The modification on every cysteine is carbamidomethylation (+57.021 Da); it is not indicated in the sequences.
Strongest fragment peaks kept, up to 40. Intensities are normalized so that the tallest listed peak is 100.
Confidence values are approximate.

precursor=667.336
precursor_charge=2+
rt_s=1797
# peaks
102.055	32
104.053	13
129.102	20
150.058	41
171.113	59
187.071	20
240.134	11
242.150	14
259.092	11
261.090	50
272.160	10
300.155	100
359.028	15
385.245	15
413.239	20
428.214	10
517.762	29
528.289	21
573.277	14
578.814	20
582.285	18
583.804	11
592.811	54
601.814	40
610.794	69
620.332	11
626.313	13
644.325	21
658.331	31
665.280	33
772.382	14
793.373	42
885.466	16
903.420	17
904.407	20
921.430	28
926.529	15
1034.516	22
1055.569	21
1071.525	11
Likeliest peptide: LGELQKKEEEM - confident, 99%
Mods: none
Explained intensity: 81%
Bonds covered: 9 of 10
Observed mass: 1332.657 Da
Interpreted peaks: b3 = 300.155 | y10(2+) = 610.794 | b2 = 171.113 | b10(2+) = 592.811 | y2-H2O = 261.090 | y6 = 793.373 | y1 = 150.058 | y5 = 665.280 | E immonium = 102.055 | p-H2O(2+) = 658.331 | y8(2+) = 517.762 | y7 = 921.430 | y8 = 1034.516 | b9 = 1055.569 | b9(2+) = 528.289 | int. GE = 187.071 | y7-NH3 = 904.407 | b4 = 413.239 | y9(2+) = 582.285 | y7-H2O = 903.420 | a4 = 385.245 | b8 = 926.529 | int. LQ = 242.150 | y9-H2O(2+) = 573.277 | M immonium = 104.053 | b10-H2O(2+) = 583.804 | int. EE = 259.092 | a3 = 272.160 | int. GELQ = 428.214

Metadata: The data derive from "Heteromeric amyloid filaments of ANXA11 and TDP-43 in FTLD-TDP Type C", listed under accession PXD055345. Material from Homo sapiens was analysed. The sample: material: prefrontal cortex, sarkosyl-insoluble filament extract; clinical group: FTLD-TDP type C; extract: sarkosyl-insoluble, chymotrypsin digest; fraction: 1. Peptides were generated by digestion with chymotrypsin. Spectra were acquired by HCD fragmentation; the instrument was Q Exactive Plus.